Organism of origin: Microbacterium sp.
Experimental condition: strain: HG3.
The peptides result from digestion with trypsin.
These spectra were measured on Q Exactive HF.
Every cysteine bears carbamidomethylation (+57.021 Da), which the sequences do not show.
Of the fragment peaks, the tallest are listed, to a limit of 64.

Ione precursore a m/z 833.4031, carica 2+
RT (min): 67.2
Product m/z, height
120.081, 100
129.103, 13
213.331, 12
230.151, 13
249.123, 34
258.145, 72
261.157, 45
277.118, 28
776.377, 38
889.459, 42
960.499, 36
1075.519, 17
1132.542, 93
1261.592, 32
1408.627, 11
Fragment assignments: 120.081 F immonium; 129.103 y1-H2O; 230.151 a3; 249.123 internal FE-CO; 258.145 b3; 261.157 y2; 277.118 internal FE; 776.377 y7; 889.459 y8; 960.499 y9; 1075.519 y10; 1132.542 y11; 1261.592 y12
Proposed sequence: SGIFEGN[+0.9840]ALTADEVNK
Est. probability: 98%
Alternatives: none
Monoisotopic mass: 1664.7893 Da; Bond coverage: 8 of 15; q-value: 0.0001; Source protein: 50S ribosomal protein L10 (rplJ, A0ACD4B453); Residues whose order the peaks leave open: S1-I3, T10-V14, N15-K16